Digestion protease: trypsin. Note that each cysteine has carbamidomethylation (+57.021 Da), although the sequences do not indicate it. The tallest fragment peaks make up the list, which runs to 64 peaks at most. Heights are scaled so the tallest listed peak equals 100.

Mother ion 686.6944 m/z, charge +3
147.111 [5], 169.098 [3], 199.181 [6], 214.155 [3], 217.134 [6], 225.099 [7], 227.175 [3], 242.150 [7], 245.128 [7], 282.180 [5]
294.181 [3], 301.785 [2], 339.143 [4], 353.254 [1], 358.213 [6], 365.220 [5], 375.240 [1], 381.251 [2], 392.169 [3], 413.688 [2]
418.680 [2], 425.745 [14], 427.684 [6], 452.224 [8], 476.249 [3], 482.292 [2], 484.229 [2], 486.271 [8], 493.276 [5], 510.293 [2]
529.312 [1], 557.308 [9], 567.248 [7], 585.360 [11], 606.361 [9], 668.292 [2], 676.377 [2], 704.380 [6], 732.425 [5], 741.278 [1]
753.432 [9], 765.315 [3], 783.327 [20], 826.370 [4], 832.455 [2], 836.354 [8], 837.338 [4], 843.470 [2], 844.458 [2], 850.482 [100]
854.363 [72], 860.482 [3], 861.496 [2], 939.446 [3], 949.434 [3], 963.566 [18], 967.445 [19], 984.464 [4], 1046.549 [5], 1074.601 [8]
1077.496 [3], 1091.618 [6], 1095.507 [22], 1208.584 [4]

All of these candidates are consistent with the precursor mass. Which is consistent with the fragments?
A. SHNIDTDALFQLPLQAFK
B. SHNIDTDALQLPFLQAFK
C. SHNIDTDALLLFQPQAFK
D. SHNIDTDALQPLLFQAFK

Selected: B, SHNIDTDALQLPFLQAFK.

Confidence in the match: confident
Fragment assignments:
147.111,y1
214.155,internal LQ-CO
217.134,internal PF-CO
225.099,b2
242.150,internal LQ
245.128,internal PF
294.181,y2
339.143,b3
358.213,internal LPF
365.220,y3
392.169,b7++
418.680,b8-H2O++
425.745,y7++
427.684,b8++
452.224,b4
476.249,y4-NH3
482.292,y8++
484.229,b9++
486.271,internal QLPF
493.276,y4
557.308,internal PFLQA
567.248,b5
606.361,y5
668.292,b6
704.380,internal PFLQAF
753.432,y6
765.315,b7-H2O
783.327,b7
826.370,a8
836.354,b8-H2O
837.338,b8-NH3
850.482,y7
854.363,b8
860.482,y15++
949.434,b9-H2O
963.566,y8
967.445,b9
1074.601,y9-NH3
1077.496,b10-H2O
1091.618,y9
1095.507,b10
1208.584,b11